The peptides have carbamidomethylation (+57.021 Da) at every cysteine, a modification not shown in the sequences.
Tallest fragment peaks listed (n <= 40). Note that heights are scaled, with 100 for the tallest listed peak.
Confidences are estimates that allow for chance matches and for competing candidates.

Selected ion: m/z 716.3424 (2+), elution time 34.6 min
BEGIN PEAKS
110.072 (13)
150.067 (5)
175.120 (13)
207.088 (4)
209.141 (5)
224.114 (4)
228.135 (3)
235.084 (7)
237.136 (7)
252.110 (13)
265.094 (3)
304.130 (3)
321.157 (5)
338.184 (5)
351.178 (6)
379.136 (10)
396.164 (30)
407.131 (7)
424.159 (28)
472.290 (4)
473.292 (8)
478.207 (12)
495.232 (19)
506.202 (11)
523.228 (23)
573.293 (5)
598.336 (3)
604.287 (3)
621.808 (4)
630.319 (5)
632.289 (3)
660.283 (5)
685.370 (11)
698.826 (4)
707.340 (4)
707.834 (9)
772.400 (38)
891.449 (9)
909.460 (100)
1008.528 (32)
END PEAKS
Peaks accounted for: {"y7": 909.460, "y6": 772.400, "y8": 1008.528, "a4": 396.164, "b4": 424.159, "b5": 523.228, "a5": 495.232, "immonium H": 110.072, "internal-NH": 252.110, "y1": 175.120, "b5-NH3": 506.202, "y5": 685.370, "precursor-NH3++": 707.834, "y7-H2O": 891.449, "internal-HV": 237.136, "b4-NH3": 407.131, "internal-NHV": 351.178, "y2-NH3": 321.157, "b6": 660.283, "y9++": 573.293, "internal-HV-CO": 209.141, "y2": 338.184, "y10++": 630.319, "y10-NH3++": 621.808, "precursor-H2O++": 707.340, "internal-NH-CO": 224.114, "a6": 632.289, "y4": 598.336}
Proposed sequence: GDNHVHSSFIYR - firm, 99%
Modified residues: none | Monoisotopic mass: 1430.6691 Da | Precursor error: +0.8 ppm | Share of listed intensity explained: 86% | From protein: Bone morphogenetic protein 5 (BMP5, P22003) | Taxon: Homo sapiens | Precursor neutral mass: 1430.670 Da | Order not shown by the fragments: G1-D2, F9-I10

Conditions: Sample: Homo sapiens. Fragmented using HCD.